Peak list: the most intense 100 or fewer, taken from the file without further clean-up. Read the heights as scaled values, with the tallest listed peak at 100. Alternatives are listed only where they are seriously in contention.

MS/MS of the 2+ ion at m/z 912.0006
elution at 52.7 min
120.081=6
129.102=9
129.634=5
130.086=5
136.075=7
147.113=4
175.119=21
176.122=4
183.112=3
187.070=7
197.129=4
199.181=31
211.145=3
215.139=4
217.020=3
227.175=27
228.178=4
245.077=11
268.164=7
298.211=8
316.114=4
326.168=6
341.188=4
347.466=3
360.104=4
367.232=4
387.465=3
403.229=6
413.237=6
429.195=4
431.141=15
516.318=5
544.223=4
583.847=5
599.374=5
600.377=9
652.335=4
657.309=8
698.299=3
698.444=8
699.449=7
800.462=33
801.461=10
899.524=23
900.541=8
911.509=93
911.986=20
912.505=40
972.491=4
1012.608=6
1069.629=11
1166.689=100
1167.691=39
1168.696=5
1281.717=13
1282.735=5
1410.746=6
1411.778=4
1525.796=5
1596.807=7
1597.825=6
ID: LLADEDPGLVGNLLVER [0.99]
PTMs: none | Bonds covered: 12 of 16 | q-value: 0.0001 | Measured neutral mass: 1821.987 Da
Labelled peaks: 175.12 y1+, 403.23 y3+, 516.32 y4+, 800.46 y7+, 899.52 y8+, 1012.61 y9+, 1069.63 y10+, 1166.69 y11+, 583.85 y11++, 1281.72 y12+, 1410.75 y13+, 1525.80 y14+, 1596.81 y15+, 227.18 b2+, 298.21 b3+, 413.24 b4+, 657.31 b6+, 199.18 a2+, 187.07 AD internal, 245.08 DE internal, 268.16 PGL internal, 316.11 ADE internal, 360.10 DED internal, 367.23 PGLV internal, 429.20 LADE internal, 431.14 ADED internal, 176.12 y1+ 13C, 228.18 b2+ 13C, 801.46 y7+ 13C, 1167.69 y11+ 13C, 1168.70 y11+ 13C2

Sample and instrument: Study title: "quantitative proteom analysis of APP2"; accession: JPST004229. The sample was taken from Arabidopsis thaliana. Digest: trypsin. For these measurements the instrument was Orbitrap Exploris 480 and fragmentation was done by HCD.